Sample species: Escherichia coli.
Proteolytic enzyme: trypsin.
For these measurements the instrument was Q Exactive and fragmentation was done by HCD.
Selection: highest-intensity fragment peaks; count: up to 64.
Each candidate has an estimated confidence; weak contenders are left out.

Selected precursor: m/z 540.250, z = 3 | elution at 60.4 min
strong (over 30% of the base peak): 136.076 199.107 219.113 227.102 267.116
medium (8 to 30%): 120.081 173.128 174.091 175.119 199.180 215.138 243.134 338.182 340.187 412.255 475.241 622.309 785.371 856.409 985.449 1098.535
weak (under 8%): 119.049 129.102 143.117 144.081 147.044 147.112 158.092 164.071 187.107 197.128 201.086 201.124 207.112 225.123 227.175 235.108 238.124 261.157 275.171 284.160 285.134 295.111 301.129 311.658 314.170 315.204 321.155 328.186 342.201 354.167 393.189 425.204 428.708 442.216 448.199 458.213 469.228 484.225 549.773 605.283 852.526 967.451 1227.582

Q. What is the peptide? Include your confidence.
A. YMPELEAYFHYR - confident, 99%

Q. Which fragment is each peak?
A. 136.076 (imm. Y), 227.102 (internal PE), 199.107 (internal PE-CO), 267.116 (a2), 856.409 (y6), 985.449 (y7), 120.081 (imm. F), 622.309 (y4), 475.241 (y3), 1098.535 (y8), 785.371 (y5), 338.182 (y2), 215.138 (internal EL-CO), 175.119 (y1), 340.187 (internal PEL), 243.134 (internal EL), 1227.582 (y9), 458.213 (y3-NH3), 442.216 (y10+++), 469.228 (internal PELE), 225.123 (internal EL-H2O), 311.658 (y4++), 238.124 (y3++), 605.283 (y4-NH3), 285.134 (internal FH), 314.170 (internal LEA), 484.225 (y7-H2O++), 428.708 (y6++), 448.199 (internal YFH), 301.129 (internal HY), 201.086 (internal EA), 393.189 (y5++), 207.112 (internal AY-CO), 549.773 (y8++), 295.111 (b2), 321.155 (y2-NH3), 235.108 (internal AY), 158.092 (y1-NH3)